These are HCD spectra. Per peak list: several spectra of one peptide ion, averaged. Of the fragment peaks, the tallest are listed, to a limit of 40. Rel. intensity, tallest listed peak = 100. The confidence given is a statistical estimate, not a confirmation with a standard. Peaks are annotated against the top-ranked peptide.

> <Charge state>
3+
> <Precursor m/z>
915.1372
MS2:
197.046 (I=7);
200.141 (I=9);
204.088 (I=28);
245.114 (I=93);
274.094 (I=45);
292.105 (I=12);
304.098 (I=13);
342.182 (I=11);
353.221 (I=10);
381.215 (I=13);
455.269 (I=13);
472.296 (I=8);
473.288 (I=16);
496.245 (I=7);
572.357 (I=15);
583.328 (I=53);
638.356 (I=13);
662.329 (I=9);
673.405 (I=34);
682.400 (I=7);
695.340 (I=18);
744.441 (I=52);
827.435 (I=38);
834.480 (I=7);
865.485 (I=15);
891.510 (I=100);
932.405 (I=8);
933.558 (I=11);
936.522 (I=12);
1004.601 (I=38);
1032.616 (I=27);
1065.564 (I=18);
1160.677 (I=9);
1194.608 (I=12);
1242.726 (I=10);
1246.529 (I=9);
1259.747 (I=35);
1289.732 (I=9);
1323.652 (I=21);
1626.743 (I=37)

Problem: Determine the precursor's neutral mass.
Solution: 2742.390 Da, where the mass equals 3 times (m/z − 1.00728).

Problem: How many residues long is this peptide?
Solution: Number of residues: 25.

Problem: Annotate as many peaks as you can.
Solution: 200.141 (internal AK), 304.098 (internal MGD), 353.221 (a4), 381.215 (b4), 455.269 (y4-H2O), 473.288 (y4), 496.245 (b5), 572.357 (y5), 662.329 (b12^2+), 673.405 (y6), 695.340 (b7), 744.441 (y7), 891.510 (y8), 936.522 (b9), 1004.601 (y9), 1065.564 (b10), 1194.608 (b11), 1289.732 (y12), 1323.652 (b12), 1626.743 (b15)

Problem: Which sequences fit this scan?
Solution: Q(pyro)AVVDQAKLEEEMGDLLFATVNLAR 0.99

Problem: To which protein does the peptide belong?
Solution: Nucleoside triphosphate pyrophosphohydrolase (mazG, P0AEY3), residues 182 to 206.

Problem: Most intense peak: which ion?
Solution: m/z 891.510: y8, the last 8 residues (FATVNLAR), charge 1+.